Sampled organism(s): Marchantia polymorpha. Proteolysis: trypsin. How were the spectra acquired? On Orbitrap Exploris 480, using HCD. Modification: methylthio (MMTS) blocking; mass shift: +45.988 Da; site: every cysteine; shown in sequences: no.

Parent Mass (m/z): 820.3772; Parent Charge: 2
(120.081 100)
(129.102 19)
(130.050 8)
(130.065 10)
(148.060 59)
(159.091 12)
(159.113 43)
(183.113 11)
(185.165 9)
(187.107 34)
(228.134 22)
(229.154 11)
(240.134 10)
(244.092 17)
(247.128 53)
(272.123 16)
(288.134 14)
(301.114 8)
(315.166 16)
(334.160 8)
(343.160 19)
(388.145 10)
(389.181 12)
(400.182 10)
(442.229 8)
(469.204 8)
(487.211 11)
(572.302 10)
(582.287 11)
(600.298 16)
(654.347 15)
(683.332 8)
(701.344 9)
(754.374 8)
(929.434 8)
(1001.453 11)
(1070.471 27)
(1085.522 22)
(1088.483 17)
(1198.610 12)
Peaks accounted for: y1 +E = 148.06 | y2 +V = 247.13 | y3 +S = 334.16 | b3 +GAV = 228.13 | b5 +GD = 400.18 | b6 +S = 487.21 | b7 +I = 600.30 | b8 +T = 701.34 | b11 +AND = 1001.45 | b12 +S = 1088.48 | y1-H2O = 130.05 | b6-H2O = 469.20 | b7-H2O = 582.29 | b8-H2O = 683.33 | b9-H2O = 754.37 | b12-H2O = 1070.47 | a7 = 572.30 | int(SV-CO) = 159.11 | int(SV) = 187.11 | int(VGD) = 272.12 | int(AND) = 301.11 | int(AVGD) = 343.16 | int(ANDS) = 388.15 | imm F = 120.08
What it could be:
1. GAVGDSITANDSFASVE, probability 99%
Modifications: none; Precursor mass error: +1.5 ppm; Backbone bonds with an ion: 10 of 16; Source protein: Glycine cleavage system H protein (AXG93_1356s1060, A0A176WRY6); Position in protein: 80-96; Protein's organism: Marchantia polymorpha; Residues whose order the peaks leave open: G1-V3, G4-D5, A9-D11, F13-A14